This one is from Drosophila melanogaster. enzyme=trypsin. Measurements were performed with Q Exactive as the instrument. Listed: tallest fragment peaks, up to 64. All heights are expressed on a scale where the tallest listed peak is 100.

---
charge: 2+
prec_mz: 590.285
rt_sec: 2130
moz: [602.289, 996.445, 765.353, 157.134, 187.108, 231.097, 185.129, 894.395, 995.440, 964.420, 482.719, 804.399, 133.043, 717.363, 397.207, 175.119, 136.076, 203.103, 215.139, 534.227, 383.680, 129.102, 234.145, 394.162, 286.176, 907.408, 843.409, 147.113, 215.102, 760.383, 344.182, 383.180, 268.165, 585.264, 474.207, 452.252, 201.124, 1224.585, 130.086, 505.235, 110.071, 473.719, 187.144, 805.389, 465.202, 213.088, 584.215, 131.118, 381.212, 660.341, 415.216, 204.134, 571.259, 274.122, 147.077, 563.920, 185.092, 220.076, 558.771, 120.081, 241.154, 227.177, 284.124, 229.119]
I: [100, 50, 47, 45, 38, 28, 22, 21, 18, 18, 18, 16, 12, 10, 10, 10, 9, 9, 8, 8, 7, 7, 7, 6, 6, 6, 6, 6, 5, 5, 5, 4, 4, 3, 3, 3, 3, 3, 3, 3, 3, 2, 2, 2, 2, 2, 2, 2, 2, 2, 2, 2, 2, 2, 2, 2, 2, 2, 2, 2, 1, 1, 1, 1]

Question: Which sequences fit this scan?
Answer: AITEYPSNER, 99%

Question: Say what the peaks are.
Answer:
* 136.076 = imm Y
* 157.134 = a2
* 175.119 = y1
* 185.092 = int PS
* 185.129 = b2
* 187.144 = int IT-CO
* 203.103 = int TE-CO
* 213.088 = int TE-H2O
* 215.139 = int IT
* 231.097 = int TE
* 268.165 = b3-H2O
* 286.176 = b3
* 344.182 = int ITE
* 383.180 = y6 2+
* 394.162 = int TEY
* 397.207 = b4-H2O
* 415.216 = b4
* 505.235 = y4
* 585.264 = y5-NH3
* 602.289 = y5
* 765.353 = y6
* 894.395 = y7
* 995.440 = y8
Likely interfering peptide: DVC[Carbamidomethyl]SGAHAFSK/2 at m/z 589.77, with y1 147.113, b2 215.102, y2 234.145, y3 381.212, y4 452.252, y6 660.341, y7 717.363, y8 804.399